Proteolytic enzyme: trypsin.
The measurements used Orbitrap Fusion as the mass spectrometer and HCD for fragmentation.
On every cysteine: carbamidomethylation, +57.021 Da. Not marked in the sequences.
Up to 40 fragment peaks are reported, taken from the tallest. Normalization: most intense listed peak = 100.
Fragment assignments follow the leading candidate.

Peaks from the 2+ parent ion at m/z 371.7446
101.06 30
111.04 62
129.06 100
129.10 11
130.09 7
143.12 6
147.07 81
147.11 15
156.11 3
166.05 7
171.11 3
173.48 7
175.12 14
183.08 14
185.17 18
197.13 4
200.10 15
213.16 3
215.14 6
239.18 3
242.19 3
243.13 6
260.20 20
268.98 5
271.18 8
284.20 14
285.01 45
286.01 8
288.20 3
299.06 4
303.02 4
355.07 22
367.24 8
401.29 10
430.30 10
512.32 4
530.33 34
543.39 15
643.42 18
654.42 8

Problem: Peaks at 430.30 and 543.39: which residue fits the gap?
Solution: The peaks are 113.09 apart, matching leucine or isoleucine (L/I) with residue mass 113.08.

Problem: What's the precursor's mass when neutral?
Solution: Applying (m/z − 1.00728) × 2 yields 741.475 Da.

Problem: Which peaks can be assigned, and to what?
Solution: y1 = 147.11, y2 = 260.20, y4 = 430.30, y5 = 543.39, b2 = 200.10, y1-H2O = 129.10, y1-NH3 = 130.09, y2-H2O = 242.19, y6-NH3 = 654.42, b2-NH3 = 183.08

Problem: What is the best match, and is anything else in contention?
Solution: AQLGILK (confident)

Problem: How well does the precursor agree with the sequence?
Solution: m/z calculated: 371.7447. Resulting error: -0.3 ppm.

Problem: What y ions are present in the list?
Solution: y1, y2, y4 and y5.

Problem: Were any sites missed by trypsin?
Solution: No.